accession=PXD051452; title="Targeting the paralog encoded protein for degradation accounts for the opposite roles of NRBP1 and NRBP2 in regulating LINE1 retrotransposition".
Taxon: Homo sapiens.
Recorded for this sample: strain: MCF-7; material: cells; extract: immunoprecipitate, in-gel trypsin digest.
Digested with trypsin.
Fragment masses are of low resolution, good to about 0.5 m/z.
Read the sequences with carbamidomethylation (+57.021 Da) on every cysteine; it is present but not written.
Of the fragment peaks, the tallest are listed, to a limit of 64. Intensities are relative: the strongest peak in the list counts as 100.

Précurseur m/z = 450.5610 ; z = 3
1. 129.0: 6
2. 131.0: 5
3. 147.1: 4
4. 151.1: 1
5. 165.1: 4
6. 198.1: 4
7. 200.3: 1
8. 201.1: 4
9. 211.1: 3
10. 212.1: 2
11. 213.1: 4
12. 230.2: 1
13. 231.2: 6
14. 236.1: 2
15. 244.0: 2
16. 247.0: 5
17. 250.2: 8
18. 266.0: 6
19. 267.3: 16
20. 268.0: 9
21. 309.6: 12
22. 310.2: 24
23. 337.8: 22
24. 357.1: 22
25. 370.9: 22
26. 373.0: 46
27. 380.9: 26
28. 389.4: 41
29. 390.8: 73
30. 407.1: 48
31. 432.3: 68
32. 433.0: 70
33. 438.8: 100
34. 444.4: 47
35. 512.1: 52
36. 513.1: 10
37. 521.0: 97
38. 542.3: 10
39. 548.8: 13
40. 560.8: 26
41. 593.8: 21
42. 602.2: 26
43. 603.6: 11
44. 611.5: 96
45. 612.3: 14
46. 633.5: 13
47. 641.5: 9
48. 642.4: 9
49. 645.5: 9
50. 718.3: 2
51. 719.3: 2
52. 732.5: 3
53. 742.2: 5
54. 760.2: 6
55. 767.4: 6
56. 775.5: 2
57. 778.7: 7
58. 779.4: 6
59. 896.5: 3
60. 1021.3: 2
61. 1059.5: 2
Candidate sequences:
1. KTVDKHSDEYK (99%)
Mods: none
Calculated mass: 1348.6623 Da
Share of listed intensity explained: 31%
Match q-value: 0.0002
From protein: CCAAT/enhancer-binding protein beta (CEBPB, P17676)
Measured neutral mass: 1348.661 Da
Stretches of unproven order: V3-D4, K5-H6, S7-E9
Fragment matches:
521.0 → b9²⁺
611.5 → y10²⁺
444.4 → b4
380.9 → y6-H2O²⁺
602.2 → b10²⁺ or y10-H2O²⁺
560.8 → y9²⁺
310.2 → y2
641.5 → y5
147.1 → y1
213.1 → b2-NH3
230.2 → b2